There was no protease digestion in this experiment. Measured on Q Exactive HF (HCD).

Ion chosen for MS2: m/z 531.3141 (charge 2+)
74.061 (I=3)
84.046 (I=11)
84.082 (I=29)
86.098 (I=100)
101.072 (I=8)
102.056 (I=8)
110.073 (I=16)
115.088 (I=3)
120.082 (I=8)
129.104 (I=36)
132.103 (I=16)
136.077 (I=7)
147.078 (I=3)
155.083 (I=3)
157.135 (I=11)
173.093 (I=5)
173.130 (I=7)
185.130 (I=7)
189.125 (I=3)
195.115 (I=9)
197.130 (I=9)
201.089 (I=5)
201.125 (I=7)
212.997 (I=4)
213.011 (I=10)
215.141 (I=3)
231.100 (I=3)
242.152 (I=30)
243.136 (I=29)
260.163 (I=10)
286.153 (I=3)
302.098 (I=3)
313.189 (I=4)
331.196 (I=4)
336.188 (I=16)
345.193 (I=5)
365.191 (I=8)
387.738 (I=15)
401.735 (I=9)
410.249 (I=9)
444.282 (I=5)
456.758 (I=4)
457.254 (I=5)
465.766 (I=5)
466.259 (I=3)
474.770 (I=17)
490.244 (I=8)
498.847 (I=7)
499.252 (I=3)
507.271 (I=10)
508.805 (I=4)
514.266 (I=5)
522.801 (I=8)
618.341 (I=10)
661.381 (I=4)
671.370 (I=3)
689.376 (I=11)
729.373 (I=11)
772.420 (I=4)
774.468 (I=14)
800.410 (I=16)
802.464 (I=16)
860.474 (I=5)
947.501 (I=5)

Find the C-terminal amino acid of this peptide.
That is leucine or isoleucine (L/I).

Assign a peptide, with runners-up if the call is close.
REFGKALQL
Confidence: almost certain

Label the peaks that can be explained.
imm. L/I 86.098
y2-H2O 242.152
imm. K-NH3 84.082
y2-NH3 243.136
b6-H2O 2+ 336.188
y1 132.103
b7 802.464
a7 774.468
b6 689.376
internal AL-CO 157.135
imm. E-H2O 84.046
y2 260.163
b5 618.341
b7 2+ 401.735
imm. Q 101.072
imm. E 102.056
parent-NH3 2+ 522.801
imm. F 120.082
b4 490.244
internal AL 185.130
b8 2+ 465.766
y4 444.282
b6 2+ 345.193
b8-NH3 2+ 457.254
a6 661.381
internal ALQ 313.189
b8-H2O 2+ 456.758
b6-H2O 671.370
b2 286.153

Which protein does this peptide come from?
Zinc finger protein 574 (ZNF574, Q6ZN55), residues 473 to 481.

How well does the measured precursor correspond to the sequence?
Calculated m/z 531.3087 implies an error of +10.1 ppm.

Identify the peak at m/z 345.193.
The m/z 345.193 peak is b6 2+, meaning the first 6 residues (REFGKA), charge 2+.

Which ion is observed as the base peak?
The ion imm. L/I accounts for m/z 86.098: the immonium ion of leucine or isoleucine.